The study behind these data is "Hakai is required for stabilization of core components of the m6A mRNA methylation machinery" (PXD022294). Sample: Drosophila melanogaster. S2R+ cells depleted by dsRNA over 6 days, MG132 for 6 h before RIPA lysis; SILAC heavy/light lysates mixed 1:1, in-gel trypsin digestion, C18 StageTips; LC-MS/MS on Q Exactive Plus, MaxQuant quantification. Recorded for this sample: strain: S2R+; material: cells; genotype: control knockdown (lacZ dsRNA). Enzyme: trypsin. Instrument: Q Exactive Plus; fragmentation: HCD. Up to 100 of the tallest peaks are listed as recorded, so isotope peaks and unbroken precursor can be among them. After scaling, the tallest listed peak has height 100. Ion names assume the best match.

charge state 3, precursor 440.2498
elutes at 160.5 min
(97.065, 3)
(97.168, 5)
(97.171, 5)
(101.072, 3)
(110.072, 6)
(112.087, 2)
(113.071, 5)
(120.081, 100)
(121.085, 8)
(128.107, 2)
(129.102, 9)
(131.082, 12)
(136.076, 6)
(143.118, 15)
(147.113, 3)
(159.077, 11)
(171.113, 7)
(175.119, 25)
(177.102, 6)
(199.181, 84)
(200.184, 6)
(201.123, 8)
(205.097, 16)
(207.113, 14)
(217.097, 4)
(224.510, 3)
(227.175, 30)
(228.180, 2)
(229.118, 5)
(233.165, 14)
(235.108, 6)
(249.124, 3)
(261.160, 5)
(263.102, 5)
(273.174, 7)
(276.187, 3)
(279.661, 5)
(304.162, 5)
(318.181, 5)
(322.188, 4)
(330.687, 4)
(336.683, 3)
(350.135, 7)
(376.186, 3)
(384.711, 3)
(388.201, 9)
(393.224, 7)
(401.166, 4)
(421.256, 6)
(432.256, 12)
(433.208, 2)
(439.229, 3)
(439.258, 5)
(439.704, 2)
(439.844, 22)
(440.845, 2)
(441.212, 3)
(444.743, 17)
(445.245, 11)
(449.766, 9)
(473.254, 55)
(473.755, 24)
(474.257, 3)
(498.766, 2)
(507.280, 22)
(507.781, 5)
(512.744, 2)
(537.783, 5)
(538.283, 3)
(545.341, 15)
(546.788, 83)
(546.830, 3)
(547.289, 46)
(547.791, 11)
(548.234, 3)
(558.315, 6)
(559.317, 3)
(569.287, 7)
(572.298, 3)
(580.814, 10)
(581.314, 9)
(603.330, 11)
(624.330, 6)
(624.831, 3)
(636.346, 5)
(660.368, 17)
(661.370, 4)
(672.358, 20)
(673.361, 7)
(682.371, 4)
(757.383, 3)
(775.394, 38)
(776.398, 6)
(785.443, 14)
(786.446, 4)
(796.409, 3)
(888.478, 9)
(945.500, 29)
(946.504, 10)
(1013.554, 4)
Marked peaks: 175.119: y1, 304.162: y2, 432.256: y3, 545.341: y4, 273.174: y4^2+, 660.368: y5, 330.687: y5^2+, 775.394: y6, 388.201: y6^2+, 888.478: y7, 444.743: y7^2+, 945.500: y8, 473.254: y8^2+, 546.788: y9^2+, 603.330: y10^2+, 227.175: b2, 757.383: y6-H2O, 537.783: y9-H2O^2+, 199.181: a2, 143.118: int GL-CO, 171.113: int GL, 177.102: int FG-CO, 201.123: int LD-CO, 205.097: int FG, 229.118: int LD, 233.165: int LF-CO, 261.160: int LF, 318.181: int LFG, 401.166: int GLDD, 433.208: int FGLD, 112.087: immonium R-NH3, 120.081: immonium F, 121.085: immonium F 13C, 200.184: a2 13C, 228.180: b2 13C, 445.245: y7^2+ 13C, 473.755: y8^2+ 13C, 474.257: y8^2+ 13C2, 538.283: y9-H2O^2+ 13C, 547.289: y9^2+ 13C, 547.791: y9^2+ 13C2, 661.370: y5 13C, 776.398: y6 13C, 946.504: y8 13C
Assignment: LLFGLDDLKER
Assignment confidence: very high, 99%
Molecular formula: C60H99N15O18; Mass error: -1.3 ppm; Explained intensity: 70%; Bonds covered: 10 of 10; Species: Drosophila melanogaster; Residues the ladder does not order: none
Likely also present: ASFDIINHFVR, 3+, precursor 440.23. Ions: 159.077: b2, 421.256: y3, 558.315: y4, 672.358: y5, 785.443: y6, 1013.554: y8